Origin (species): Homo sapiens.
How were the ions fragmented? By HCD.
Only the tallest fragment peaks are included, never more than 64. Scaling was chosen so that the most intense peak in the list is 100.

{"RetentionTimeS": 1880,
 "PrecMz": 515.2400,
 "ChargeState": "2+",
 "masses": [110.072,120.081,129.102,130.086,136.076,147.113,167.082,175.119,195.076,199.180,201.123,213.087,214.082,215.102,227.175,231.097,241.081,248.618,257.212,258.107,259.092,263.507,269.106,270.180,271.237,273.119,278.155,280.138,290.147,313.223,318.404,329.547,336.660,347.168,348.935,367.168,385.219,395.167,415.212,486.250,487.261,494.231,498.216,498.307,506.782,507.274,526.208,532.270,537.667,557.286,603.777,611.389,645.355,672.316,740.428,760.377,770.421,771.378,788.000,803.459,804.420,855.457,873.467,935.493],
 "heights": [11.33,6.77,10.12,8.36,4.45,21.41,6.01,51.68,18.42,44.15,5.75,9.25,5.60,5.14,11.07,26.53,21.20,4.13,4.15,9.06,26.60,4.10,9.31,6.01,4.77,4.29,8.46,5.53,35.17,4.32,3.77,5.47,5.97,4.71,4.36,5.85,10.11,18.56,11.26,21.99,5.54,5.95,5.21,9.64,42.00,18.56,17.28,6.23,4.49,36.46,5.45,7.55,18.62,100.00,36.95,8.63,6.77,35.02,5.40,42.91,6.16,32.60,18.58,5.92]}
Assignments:
  147.113 y1
  278.155 y2
  415.212 y3
  486.250 y4
  557.286 y5
  672.316 y6
  336.660 y6++
  771.378 y7
  259.092 b2
  129.102 y1-H2O
  130.086 y1-NH3
  241.081 b2-H2O
  231.097 a2
  258.107 internal N[+0.9840]AA
  280.138 internal AAH
  395.167 internal N[+0.9840]AAH
  110.072 imm H
What it could be:
- EEVN[+0.9840]AAHMK (almost certain)
PTMs: deamidation on N4; Elemental formula: C42H68N12O16S; Theoretical neutral mass: 1028.4597 Da; Precursor error: +5.6 ppm; Matched intensity: 39%; Cleavages seen: 7 of 8; Observed mass: 1028.465 Da